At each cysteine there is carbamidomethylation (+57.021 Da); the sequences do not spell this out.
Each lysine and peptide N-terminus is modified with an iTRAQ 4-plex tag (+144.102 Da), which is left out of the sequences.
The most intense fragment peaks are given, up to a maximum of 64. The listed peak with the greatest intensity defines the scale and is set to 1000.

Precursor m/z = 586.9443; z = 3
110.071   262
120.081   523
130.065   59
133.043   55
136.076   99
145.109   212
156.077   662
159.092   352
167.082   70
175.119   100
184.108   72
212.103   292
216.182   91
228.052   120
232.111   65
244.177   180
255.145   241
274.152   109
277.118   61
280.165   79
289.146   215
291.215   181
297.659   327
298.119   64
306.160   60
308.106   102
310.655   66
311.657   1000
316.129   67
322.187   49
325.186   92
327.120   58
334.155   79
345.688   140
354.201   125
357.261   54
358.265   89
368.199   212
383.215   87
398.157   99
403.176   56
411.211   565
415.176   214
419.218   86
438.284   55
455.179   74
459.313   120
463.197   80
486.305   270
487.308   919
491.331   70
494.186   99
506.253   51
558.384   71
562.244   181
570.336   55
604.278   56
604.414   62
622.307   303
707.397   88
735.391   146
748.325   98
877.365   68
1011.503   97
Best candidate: EHPNLFEWFCVH
Chance of being right: 99%
Mods: only the fixed ones; Formula: C80[13C]3H111N20[15N]O20S; Calculated mass: 1757.8106 Da; Error: +0.3 ppm; Cleavages seen: 10 of 11; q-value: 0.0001; Species: Mus musculus; Observed mass: 1757.811 Da; Cleavage: one end was not made by the enzyme; Order not shown by the fragments: P3-N4
Assigned peaks: 110.071 = immonium H, 120.081 = immonium F, 133.043 = immonium C(cam), 145.109 = cleaved tag, 156.077 = y1, 159.092 = immonium W, 184.108 = internal-PN-CO, 212.103 = internal-PN, 255.145 = y2, 274.152 = b1, 277.118 = internal-FE, 298.119 = internal-EW-H2O, 306.160 = internal-WF-CO, 308.106 = internal-FC, 311.657 = b4^2, 316.129 = internal-EW, 325.186 = internal-PNL, 334.155 = internal-WF, 368.199 = b5^2, 383.215 = a2, 411.211 = b2, 415.176 = y3, 463.197 = internal-FEW, 494.186 = internal-WFC, 506.253 = b7^2, 562.244 = y4, 622.307 = b4, 707.397 = a5, 735.391 = b5, 748.325 = y5, 877.365 = y6, 1011.503 = b7

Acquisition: The origin of the sample is Mus musculus. Protease: trypsin. The mass spectrometer was Q Exactive.